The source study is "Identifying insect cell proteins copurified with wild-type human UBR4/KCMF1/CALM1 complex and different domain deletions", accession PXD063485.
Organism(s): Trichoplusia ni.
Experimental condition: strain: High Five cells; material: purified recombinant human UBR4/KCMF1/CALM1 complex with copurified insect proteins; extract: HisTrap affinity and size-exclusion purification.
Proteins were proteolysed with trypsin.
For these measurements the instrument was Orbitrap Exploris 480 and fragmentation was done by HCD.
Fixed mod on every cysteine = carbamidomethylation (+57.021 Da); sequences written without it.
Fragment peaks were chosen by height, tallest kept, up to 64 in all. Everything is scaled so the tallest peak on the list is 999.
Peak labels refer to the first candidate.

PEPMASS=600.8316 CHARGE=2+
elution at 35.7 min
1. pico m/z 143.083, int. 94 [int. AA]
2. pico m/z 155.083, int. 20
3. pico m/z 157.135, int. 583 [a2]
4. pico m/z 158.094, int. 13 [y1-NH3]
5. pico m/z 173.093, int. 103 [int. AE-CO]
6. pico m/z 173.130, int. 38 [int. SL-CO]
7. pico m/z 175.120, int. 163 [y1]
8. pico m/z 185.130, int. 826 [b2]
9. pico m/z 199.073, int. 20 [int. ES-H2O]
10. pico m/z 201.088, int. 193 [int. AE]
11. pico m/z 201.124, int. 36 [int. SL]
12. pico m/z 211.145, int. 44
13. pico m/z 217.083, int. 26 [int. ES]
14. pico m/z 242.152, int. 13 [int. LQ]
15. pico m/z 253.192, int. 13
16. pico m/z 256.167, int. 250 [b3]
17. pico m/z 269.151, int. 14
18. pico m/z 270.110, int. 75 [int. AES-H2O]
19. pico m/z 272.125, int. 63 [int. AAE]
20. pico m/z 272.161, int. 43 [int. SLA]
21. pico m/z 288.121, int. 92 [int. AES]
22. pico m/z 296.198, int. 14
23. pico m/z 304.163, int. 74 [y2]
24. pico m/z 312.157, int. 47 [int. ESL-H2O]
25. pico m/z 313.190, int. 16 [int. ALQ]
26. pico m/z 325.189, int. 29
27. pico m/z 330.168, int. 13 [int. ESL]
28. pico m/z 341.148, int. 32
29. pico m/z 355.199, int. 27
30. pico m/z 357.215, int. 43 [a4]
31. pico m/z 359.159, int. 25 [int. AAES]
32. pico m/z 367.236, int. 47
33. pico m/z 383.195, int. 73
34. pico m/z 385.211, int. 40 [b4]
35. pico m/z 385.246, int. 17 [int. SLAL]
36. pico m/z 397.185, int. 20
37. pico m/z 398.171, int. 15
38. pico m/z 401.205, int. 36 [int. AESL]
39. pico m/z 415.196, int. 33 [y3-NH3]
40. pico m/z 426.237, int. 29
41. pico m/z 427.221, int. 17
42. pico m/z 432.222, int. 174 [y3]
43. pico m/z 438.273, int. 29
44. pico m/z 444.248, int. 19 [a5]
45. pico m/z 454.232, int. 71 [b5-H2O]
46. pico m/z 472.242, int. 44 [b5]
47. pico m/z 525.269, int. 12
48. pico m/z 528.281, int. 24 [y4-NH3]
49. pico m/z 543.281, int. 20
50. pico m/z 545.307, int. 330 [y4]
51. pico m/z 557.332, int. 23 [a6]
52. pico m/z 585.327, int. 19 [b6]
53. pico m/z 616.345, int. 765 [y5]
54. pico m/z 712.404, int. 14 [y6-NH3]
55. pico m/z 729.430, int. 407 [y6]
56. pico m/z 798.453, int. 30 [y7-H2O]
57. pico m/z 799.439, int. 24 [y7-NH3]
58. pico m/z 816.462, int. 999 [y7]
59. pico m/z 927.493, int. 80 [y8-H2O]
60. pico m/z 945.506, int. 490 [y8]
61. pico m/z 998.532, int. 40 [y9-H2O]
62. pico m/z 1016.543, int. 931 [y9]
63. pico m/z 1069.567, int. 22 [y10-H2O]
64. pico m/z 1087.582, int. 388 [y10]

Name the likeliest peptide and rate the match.
LAAESLALQER
Match confidence: confident, 99%
Next best: none

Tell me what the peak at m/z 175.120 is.
That peak, m/z 175.120, is y1: the last residue (R), charge 1+.

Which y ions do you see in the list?
y1, y2, y3, y4, y5, y6, y7, y8, y9 and y10.

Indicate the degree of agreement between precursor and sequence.
A theoretical m/z of 600.8328 puts the error at -2.0 ppm.